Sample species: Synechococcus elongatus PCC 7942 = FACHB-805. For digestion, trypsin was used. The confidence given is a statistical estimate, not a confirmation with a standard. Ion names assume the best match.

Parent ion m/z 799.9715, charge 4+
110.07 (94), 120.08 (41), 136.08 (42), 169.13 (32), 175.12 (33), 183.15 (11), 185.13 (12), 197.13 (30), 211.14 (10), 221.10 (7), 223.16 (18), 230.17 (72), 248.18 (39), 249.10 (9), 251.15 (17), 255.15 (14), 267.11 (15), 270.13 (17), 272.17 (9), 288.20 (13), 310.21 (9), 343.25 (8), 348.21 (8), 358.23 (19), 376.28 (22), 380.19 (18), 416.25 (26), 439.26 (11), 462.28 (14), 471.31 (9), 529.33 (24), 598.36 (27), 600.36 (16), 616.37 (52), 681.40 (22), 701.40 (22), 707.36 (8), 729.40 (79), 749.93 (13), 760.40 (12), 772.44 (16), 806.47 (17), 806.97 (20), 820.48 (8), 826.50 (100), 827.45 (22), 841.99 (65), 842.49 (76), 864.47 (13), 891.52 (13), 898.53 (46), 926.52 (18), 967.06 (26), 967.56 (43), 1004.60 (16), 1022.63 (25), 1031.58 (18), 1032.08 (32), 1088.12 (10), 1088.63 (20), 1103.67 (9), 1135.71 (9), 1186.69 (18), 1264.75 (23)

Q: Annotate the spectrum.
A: 175.12 [y1 +R] | 272.17 [y2 +P] | 681.40 [y6] | 749.93 [y13^2+] | 806.47 [y14^2+ +L] | 841.99 [y15^2+ +A] | 898.53 [y16^2+ +L] | 967.06 [y17^2+ +H] | 1031.58 [y18^2+ +E] | 1088.12 [y19^2+ +I] | 416.25 [b1 +(+229.16)-W] | 529.33 [b2 +I] | 616.37 [b3 +S] | 826.50 [b5 +PL] | 1022.63 [b7 +PV] | 1135.71 [b8 +I] | 1264.75 [b9 +E] | 701.40 [b10^2+ +H] | 1088.63 [b17^2+] | 255.15 [y2-NH3] | 820.48 [y7-NH3] | 891.52 [y8-NH3] | 1103.67 [y10-NH3] | 598.36 [b3-H2O] | 169.13 [internal-PV-CO] | 183.15 [internal-PL-CO] | 185.13 [internal-LA] | 197.13 [internal-PV] | 211.14 [internal-PL] | 223.16 [internal-HL-CO] | 249.10 [internal-EH-H2O] | 251.15 [internal-HL] | 267.11 [internal-EH] | 310.21 [internal-LPV] | 380.19 [internal-IEH] | 439.26 [internal-PVIE] | 110.07 [immonium H] | 136.08 [immonium Y] | 230.17 [tag ion] | 806.97 [y14^2+ iso1] | 842.49 [y15^2+ iso1] | 967.56 [y17^2+ iso1] | 1032.08 [y18^2+ iso1]

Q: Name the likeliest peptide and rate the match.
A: {"(+229.16)-WISPLPVIEHLALTNYVIARPLAQPR": "99%"}

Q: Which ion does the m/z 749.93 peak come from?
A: The peak at m/z 749.93 comes from y13^2+, that is, the last 13 residues (TNYVIARPLAQPR), charge 2+.

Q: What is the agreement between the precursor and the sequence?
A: The theoretical m/z is 799.9695, which gives an error of +2.5 ppm.